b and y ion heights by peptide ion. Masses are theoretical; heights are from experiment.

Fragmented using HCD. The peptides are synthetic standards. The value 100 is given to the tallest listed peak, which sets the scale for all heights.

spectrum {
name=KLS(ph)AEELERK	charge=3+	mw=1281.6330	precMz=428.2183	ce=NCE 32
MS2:
[147.113 35] [y1]
[152.111 19] [y2²⁺]
[242.186 35] [b2]
[273.174 30] [y4²⁺]
[303.214 32] [y2]
[337.695 8] [y5²⁺]
[432.257 100] [y3]
[437.735 8] [y7²⁺]
[545.341 76] [y4]
[609.264 16] [b5]
[674.383 43] [y5]
[738.307 9] [b6]
[803.426 10] [y6]
}

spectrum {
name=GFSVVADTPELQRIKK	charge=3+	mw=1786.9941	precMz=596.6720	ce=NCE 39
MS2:
[147.113 34] [y1]
[205.097 86] [b2]
[275.208 21] [y2]
[292.129 60] [b3]
[388.292 5] [y3]
[391.198 6] [b4]
[393.271 4] [y6²⁺]
[457.793 5] [y7²⁺]
[506.319 82] [y8²⁺]
[544.393 14] [y4]
[556.843 40] [y9²⁺]
[614.356 13] [y10²⁺]
[649.875 24] [y11²⁺]
[672.452 19] [y5]
[699.409 21] [y12²⁺]
[748.943 2] [y13²⁺]
[785.536 31] [y6]
[792.459 4] [y14²⁺]
[914.578 19] [y7]
[1011.631 100] [y8]
[1112.679 21] [y9]
[1227.706 19] [y10]
[1298.743 18] [y11]
[1397.811 6] [y12]
}

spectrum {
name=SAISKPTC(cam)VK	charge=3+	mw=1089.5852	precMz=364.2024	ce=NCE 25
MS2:
[147.113 5] [y1]
[159.076 28] [b2]
[246.181 1] [y2]
[272.160 1] [b3]
[302.660 5] [y5²⁺]
[366.707 18] [y6²⁺]
[406.212 4] [y3]
[410.223 34] [y7²⁺]
[466.765 56] [y8²⁺]
[502.284 20] [y9²⁺]
[507.260 5] [y4]
[604.312 100] [y5]
[732.407 10] [y6]
[819.439 21] [y7]
}

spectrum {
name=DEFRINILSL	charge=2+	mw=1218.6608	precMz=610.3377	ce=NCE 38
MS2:
[132.102 41] [y1]
[219.134 77] [y2]
[245.077 12] [b2]
[332.218 2] [y3]
[388.190 14] [b6²⁺]
[444.732 2] [b7²⁺]
[548.246 15] [b4]
[661.330 12] [b5]
[775.373 100] [b6]
[888.457 69] [b7]
[975.599 2] [y8]
[1001.541 20] [b8]
[1088.573 4] [b9]
}

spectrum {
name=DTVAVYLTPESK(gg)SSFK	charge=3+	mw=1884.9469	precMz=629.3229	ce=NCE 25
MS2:
[147.113 4] [y1]
[217.082 31] [b2]
[294.181 2] [y2]
[316.150 15] [b3]
[381.213 3] [y3]
[387.187 19] [b4]
[468.245 7] [y4]
[486.256 7] [b5]
[512.259 57] [y8²⁺]
[562.783 28] [y9²⁺]
[619.325 6] [y10²⁺]
[649.319 4] [b6]
[700.856 35] [y11²⁺]
[710.383 2] [y5]
[750.391 28] [y12²⁺]
[762.403 4] [b7]
[785.909 40] [y13²⁺]
[797.415 6] [y6]
[835.443 23] [y14²⁺]
[863.451 1] [b8]
[926.458 4] [y7]
[1023.511 100] [y8]
[1124.558 38] [y9]
[1237.642 12] [y10]
[1400.706 5] [y11]
}

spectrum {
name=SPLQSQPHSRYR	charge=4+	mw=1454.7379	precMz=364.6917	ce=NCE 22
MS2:
[185.092 8] [b2]
[272.481 7] [y6³⁺]
[291.161 2] [y4²⁺]
[298.176 3] [b3]
[344.177 3] [y8³⁺]
[359.691 7] [y5²⁺]
[386.864 5] [y9³⁺]
[408.217 100] [y6²⁺]
[424.558 14] [y10³⁺]
[426.235 7] [b4]
[427.883 1] [b11³⁺]
[456.909 16] [y11³⁺]
[472.246 4] [y7²⁺]
[513.267 3] [b5]
[515.763 44] [y8²⁺]
[579.792 24] [y9²⁺]
[636.334 4] [y10²⁺]
}

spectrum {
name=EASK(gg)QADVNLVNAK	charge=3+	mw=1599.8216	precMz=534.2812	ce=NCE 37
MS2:
[147.113 22] [y1]
[201.087 9] [b2]
[216.134 7] [y4²⁺]
[218.150 38] [y2]
[332.193 100] [y3]
[431.261 90] [y4]
[544.345 51] [y5]
[658.388 79] [y6]
[729.353 2] [b6]
[757.457 19] [y7]
[844.380 5] [b7]
[872.484 13] [y8]
[943.521 10] [y9]
[1071.579 4] [y10]
}